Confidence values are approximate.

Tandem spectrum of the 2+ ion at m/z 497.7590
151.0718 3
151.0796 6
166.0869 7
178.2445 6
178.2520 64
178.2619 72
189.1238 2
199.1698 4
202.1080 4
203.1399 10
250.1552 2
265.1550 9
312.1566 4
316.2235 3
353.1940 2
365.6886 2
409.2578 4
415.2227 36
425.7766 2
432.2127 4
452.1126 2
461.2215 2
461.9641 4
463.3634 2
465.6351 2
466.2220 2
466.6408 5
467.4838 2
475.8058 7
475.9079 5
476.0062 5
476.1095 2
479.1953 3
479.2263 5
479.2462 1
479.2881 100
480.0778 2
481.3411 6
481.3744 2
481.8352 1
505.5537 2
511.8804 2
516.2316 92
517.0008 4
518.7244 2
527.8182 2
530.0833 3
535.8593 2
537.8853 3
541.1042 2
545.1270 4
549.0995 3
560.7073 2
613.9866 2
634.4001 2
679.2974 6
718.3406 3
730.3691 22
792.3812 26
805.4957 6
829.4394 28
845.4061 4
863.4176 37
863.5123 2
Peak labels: [(203.1399, "y2"), (312.1566, "b3-H2O"), (316.2235, "y3"), (479.2881, "y4"), (516.2316, "b5"), (679.2974, "b6"), (792.3812, "b7"), (845.4061, "b8-H2O"), (863.4176, "b8")]
Peptide candidates:
1) DTIGEYIAL 0.98
Elemental formula: C45H71N9O16 | Calculated mass: 993.5019 Da | Precursor error: +1.6 ppm | Matched intensity: 43% | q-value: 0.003 | Species: Homo sapiens | Order not fixed by the main ion series: D1-E5

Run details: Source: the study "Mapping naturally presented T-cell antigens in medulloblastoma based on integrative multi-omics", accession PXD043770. Origin (species): Homo sapiens. Experimental condition: material: brain tumor tissue; clinical group: medulloblastoma; extract: HLA class I immunoprecipitation (W6/32). No protease was added before measurement. Acquisition details: instrument Orbitrap Fusion Lumos, fragmentation CID.